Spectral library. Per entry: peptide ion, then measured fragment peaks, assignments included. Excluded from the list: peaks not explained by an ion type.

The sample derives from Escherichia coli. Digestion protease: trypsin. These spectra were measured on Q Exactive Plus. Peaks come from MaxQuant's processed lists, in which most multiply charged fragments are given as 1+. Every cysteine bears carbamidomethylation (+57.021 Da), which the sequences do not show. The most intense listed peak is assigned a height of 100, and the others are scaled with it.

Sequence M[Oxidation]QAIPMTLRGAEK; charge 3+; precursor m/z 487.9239
- pic 101.072 / 2.80 <Q immonium>
- pic 102.056 / 4.64 <E immonium>
- pic 129.103 / 25.15 <y1-H2O>
- pic 130.086 / 3.10 <y1-NH3>
- pic 147.113 / 11.40 <y1>
- pic 200.103 / 3.04 <internal QA>
- pic 212.103 / 2.55 <b2-CH4SO>
- pic 276.101 / 7.88 <b2>
- pic 347.140 / 4.41 <b3>
- pic 453.246 / 2.58 <y8++>
- pic 558.317 / 7.59 <y10++>
- pic 649.351 / 3.17 <y12-NH3++>
- pic 774.444 / 2.92 <y7>
- pic 984.532 / 5.28 <y9-H2O>
- pic 1002.538 / 100.00 <y9>
Posterior probability: 99%